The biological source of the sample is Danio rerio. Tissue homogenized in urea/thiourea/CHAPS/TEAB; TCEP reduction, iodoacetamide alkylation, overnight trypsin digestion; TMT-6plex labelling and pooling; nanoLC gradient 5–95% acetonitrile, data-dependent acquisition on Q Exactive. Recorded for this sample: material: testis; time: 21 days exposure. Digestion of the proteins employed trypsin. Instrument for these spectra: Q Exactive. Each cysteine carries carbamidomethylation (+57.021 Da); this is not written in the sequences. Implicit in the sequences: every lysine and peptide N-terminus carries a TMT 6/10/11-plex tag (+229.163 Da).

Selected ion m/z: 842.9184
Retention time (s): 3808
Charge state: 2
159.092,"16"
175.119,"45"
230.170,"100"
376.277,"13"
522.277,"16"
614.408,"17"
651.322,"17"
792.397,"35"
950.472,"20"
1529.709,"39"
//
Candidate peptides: {"YEELEGLSSSWR": "90%"}
PTMs: only the fixed ones; Monoisotopic mass: 1683.8307 Da; Precursor mass error: -5.0 ppm; Matched intensity: 78%; From protein: Spectrin beta chain (sptbn2, A0AB32TRJ9); Protein's organism: Danio rerio; Measured neutral mass: 1683.822 Da
Marked peaks: 159.09 immonium W; 175.12 y1; 230.17 cleaved tag; 522.28 b2; 651.32 b3; 792.40 y7; 950.47 b6